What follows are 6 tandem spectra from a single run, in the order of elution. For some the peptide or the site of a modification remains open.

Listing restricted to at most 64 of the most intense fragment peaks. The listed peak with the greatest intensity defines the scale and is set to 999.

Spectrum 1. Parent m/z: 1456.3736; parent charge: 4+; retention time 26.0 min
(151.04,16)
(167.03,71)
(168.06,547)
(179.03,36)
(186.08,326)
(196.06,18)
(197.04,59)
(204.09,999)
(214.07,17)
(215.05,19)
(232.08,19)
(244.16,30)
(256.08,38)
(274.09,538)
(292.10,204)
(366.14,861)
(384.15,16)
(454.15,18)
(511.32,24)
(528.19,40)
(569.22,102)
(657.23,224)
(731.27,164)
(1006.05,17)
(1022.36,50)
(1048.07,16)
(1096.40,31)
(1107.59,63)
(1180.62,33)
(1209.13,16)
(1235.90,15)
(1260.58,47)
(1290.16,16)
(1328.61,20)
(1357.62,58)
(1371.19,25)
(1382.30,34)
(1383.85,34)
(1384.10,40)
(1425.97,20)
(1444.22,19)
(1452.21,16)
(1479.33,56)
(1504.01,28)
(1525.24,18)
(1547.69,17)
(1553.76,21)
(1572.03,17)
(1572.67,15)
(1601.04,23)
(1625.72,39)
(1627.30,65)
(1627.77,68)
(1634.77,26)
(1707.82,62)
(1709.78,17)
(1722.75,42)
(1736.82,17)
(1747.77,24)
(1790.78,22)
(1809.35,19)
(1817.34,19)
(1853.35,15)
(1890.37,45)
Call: not identified

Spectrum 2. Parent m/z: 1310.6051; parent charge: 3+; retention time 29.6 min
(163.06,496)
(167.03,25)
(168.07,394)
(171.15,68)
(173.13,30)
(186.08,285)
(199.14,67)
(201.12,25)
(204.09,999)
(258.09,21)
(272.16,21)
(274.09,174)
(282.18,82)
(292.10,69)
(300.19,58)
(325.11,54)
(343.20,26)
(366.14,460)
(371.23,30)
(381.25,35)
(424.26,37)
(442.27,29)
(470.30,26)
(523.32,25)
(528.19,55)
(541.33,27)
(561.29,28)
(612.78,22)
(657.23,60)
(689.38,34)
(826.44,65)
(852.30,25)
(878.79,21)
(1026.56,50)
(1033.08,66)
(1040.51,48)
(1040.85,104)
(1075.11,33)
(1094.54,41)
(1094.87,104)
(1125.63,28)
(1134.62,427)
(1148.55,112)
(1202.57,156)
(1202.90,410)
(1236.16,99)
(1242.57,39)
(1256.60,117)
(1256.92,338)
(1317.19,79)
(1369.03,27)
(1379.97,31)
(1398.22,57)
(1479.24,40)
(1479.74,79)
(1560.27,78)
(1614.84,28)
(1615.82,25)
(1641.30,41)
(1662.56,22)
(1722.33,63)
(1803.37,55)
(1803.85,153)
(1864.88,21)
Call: VVTVAALGTNISIHKDEIGK carrying about 1865 Da of N-glycan of unsettled composition
Confidence: 0.90
Assignments: oxonium HexNAc-2H2O at 168.07 | a2 at 171.15 | int(VT-CO) at 173.13 | oxonium HexNAc-H2O at 186.08 | b2 at 199.14 | int(VT) at 201.12 | oxonium HexNAc at 204.09 | int(TVA) at 272.16 | b3-H2O at 282.18 | b3 at 300.19 | int(TVAA) at 343.20 | oxonium HexHexNAc at 366.14 | int(VTVA) at 371.23 | b4-H2O at 381.25 | b5 at 470.30 | b6-H2O at 523.32 | oxonium Hex2HexNAc at 528.19 | b6 at 541.33 | y5 at 561.29 | y6 at 689.38 | y7 at 826.44 | y9 at 1026.56 | Y0²⁺ at 1033.08 | Y1²⁺ at 1134.62 | Y2²⁺ at 1236.16 | Y3²⁺ at 1317.19 | Y4²⁺ at 1398.22 | Y5²⁺ at 1479.24 | Y5²⁺ M+1 at 1479.74

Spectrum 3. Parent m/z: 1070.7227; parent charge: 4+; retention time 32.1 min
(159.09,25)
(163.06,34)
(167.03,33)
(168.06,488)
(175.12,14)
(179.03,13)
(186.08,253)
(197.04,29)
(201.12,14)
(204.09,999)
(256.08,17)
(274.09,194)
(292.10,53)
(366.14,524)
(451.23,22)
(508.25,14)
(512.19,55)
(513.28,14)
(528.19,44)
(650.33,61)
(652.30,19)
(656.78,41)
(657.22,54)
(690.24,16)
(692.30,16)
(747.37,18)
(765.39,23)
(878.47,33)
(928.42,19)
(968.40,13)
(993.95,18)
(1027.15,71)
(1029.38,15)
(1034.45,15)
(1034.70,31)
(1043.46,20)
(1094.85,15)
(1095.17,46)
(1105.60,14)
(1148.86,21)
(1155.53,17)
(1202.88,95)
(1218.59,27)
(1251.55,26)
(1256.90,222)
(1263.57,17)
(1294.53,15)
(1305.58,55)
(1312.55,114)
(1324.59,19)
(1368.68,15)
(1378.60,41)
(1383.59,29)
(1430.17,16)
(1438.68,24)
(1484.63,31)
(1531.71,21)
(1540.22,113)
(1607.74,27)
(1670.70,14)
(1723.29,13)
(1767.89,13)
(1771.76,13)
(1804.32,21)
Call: AEIHGGSLINLTWTAPGDDYDHGTAHK, glycosylated (about 1404 Da of glycan, composition uncertain)
Confidence: 0.90
Assignments: immonium W at 159.09 | oxonium HexNAc-2H2O at 168.06 | oxonium HexNAc-H2O at 186.08 | int(SL) at 201.12 | oxonium HexNAc at 204.09 | oxonium HexHexNAc at 366.14 | b4 at 451.23 | b5 at 508.25 | oxonium HexHexNAcFuc at 512.19 | y5 at 513.28 | oxonium Hex2HexNAc at 528.19 | y6 at 650.33 | b7 at 652.30 | y12²⁺ at 656.78 | y13²⁺ at 692.30 | b8-H2O at 747.37 | b8 at 765.39 | b9 at 878.47 | y8 at 928.42 | Y1³⁺ at 1027.15 | y9 at 1043.46 | Y2³⁺ at 1094.85 | Y2³⁺ M+1 at 1095.17 | b11 at 1105.60 | Y3³⁺ at 1148.86 | Y4³⁺ at 1202.88 | Y5³⁺ at 1256.90 | y12-H2O at 1294.53 | y12 at 1312.55 | y13 at 1383.59 | Y0²⁺ at 1438.68 | y14 at 1484.63 | Y1²⁺ at 1540.22 | y15 at 1670.70 | y16 at 1771.76

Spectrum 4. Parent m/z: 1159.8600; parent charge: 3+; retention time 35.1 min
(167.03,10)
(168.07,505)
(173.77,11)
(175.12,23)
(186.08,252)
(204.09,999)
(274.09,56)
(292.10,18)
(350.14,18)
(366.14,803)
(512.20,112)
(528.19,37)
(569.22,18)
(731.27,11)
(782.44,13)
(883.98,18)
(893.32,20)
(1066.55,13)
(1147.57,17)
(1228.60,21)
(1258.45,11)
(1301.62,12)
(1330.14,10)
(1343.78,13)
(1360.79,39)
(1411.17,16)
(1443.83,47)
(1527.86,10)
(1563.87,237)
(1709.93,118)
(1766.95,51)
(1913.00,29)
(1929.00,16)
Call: unidentified

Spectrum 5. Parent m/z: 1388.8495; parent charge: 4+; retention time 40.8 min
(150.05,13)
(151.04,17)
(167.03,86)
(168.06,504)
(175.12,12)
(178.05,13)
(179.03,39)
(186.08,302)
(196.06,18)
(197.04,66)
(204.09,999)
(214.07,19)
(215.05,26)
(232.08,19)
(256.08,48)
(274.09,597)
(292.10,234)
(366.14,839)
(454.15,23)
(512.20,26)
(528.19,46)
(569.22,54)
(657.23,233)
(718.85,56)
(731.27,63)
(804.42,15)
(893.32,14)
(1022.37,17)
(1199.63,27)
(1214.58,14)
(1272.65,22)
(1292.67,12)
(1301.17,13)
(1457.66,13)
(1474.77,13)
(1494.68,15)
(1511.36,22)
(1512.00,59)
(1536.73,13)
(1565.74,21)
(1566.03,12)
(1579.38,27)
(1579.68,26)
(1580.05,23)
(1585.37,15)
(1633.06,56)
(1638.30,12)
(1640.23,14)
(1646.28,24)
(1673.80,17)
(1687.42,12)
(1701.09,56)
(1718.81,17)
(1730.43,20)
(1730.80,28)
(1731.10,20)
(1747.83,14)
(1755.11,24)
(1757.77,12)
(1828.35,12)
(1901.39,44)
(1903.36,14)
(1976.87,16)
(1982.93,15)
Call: no reliable match

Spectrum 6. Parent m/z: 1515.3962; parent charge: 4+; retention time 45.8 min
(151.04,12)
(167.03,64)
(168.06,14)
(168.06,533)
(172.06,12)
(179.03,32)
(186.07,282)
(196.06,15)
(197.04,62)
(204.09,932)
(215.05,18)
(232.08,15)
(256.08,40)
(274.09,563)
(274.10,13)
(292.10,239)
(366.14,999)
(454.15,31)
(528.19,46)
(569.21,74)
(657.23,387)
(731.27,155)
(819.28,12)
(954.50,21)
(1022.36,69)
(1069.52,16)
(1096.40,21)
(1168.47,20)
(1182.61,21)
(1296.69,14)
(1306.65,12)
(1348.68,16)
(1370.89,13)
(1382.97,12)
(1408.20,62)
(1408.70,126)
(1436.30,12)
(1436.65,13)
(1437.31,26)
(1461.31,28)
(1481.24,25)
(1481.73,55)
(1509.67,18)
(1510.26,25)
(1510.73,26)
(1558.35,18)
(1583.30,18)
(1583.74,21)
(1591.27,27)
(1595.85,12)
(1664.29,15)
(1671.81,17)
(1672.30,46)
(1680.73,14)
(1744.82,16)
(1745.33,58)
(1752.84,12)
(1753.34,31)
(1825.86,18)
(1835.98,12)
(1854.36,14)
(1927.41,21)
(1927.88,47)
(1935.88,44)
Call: unidentified

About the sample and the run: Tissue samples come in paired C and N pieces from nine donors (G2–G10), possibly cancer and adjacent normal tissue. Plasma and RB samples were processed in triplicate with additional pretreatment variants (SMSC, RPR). Digestion protease: trypsin. Which fragmentation method? HCD.